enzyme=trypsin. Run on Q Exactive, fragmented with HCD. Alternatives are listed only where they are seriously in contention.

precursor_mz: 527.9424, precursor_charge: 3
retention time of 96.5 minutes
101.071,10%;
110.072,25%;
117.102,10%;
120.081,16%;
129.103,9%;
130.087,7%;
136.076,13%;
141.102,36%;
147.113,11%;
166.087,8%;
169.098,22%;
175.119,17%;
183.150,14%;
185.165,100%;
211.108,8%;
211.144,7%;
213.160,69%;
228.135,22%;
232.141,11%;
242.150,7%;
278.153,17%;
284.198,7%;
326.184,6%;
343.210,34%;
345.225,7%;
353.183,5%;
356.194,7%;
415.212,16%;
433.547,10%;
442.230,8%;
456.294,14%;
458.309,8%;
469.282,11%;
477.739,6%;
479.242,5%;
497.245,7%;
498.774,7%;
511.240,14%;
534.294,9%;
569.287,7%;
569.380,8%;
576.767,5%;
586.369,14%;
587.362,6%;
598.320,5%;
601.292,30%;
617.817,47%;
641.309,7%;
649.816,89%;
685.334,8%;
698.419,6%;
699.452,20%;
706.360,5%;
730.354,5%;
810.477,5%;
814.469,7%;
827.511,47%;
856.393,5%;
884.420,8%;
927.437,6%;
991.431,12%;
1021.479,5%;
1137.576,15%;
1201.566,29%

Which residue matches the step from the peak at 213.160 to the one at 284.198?
Between the peaks lies a gap of 71.038, matching alanine (A), for which the residue mass is 71.037.

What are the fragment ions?
- y1, 147.113
- y2, 278.153
- y3, 415.212
- y6, 730.354
- y8, 991.431
- y10, 1201.566
- y10 2+, 601.292
- y11 2+, 649.816
- y11 3+, 433.547
- y12 2+, 685.334
- b2, 213.160
- b3, 284.198
- y1-H2O, 129.103
- y1-NH3, 130.087
- y8-CH4SO, 927.437
- y10-CH4SO, 1137.576
- y10-CH4SO 2+, 569.287
- y11-CH4SO 2+, 617.817
- y11-NH3 2+, 641.309
- a2, 185.165
- internal-AP-CO, 141.102
- internal-AP, 169.098
- internal-PI-CO, 183.150
- internal-PI, 211.144
- internal-IN, 228.135
- imm(H), 110.072

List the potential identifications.
VLAPPINM[Oxidation]ESVHMK 99%